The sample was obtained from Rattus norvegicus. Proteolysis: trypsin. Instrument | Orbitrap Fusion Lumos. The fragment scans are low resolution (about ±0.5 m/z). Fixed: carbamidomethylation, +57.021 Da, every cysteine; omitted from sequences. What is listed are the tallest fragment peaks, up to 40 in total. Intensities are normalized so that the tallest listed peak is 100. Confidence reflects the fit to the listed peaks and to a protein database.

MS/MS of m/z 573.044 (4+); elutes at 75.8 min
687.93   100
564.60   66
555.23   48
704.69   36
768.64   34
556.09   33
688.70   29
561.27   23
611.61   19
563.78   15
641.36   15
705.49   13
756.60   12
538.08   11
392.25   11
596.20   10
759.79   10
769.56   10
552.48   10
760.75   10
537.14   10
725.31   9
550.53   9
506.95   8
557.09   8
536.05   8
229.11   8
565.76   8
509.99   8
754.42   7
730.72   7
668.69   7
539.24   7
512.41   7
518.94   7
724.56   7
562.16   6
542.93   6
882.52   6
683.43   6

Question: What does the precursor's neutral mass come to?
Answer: Subtract 1.00728 from the m/z and multiply the result by 4: 2288.147 Da.

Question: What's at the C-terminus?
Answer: Lysine [K].

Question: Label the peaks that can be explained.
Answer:
| m/z | ion |
|---|---|
| 538.08 | y9++ |
| 611.61 | y10++ +F |
| 704.69 | y11++ +W |
| 768.64 | y12++ +Q |
| 550.53 | y13+++ +I |
| 687.93 | y17+++ |
| 229.11 | b2 +VE |
| 512.41 | b5 +GPE |
| 641.36 | b6 +E |
| 754.42 | b7 +I |
| 882.52 | b8 +Q |

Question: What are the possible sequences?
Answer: VEGPEEIQWFSDKFSLHLK (prob. 0.99)